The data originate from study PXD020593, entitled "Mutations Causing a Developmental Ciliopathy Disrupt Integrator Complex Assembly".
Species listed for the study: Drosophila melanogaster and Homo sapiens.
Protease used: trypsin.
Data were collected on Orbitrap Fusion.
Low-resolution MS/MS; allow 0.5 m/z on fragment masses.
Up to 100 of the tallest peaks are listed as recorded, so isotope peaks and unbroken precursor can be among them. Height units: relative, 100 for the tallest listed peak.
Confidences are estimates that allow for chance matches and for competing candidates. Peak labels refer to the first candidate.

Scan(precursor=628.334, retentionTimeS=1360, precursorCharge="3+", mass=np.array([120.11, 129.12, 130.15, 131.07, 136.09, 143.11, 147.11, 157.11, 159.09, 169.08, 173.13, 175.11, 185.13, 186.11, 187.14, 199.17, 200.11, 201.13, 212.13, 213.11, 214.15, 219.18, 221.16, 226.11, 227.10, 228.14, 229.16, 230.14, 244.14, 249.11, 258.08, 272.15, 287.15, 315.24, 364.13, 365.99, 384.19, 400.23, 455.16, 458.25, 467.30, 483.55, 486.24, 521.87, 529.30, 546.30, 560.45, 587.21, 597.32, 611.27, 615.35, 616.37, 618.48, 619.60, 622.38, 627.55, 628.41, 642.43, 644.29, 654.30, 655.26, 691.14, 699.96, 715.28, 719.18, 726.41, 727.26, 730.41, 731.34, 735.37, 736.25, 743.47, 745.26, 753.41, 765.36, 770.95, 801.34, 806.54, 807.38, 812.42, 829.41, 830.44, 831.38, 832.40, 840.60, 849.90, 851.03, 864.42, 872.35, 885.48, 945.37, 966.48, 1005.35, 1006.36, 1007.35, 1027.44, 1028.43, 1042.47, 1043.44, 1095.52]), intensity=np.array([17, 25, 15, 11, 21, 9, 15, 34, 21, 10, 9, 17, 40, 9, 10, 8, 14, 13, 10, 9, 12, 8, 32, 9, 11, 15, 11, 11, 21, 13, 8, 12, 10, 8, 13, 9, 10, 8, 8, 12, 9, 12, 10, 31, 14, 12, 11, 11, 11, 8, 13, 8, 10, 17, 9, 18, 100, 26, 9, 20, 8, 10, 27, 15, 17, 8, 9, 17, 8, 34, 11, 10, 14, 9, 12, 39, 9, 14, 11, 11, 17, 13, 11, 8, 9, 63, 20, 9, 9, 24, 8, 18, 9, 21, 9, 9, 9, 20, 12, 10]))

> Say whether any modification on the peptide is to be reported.
None to report.

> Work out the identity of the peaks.
175.11 y1 +R | 615.35 y5 | 730.41 y6 +D | 829.41 y7 +V | 966.48 y8 +H | 1095.52 y9 +E | 642.43 y11(2+) +ST | 699.96 y12(2+) +D | 735.37 y13(2+) +A | 770.95 y14(2+) +A | 806.54 y15(2+) +A | 849.90 y16(2+) +S | 885.48 y17(2+) +A | 185.13 b2 +LA | 272.15 b3 +S | 244.14 a3 | 157.11 a2 or y1-H2O | 731.34 y6+i

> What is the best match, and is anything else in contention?
LASAAADSTEHVDLLLTR - very strong

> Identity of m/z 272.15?
What appears at m/z 272.15 is b3, namely the first 3 residues (LAS), charge 1+.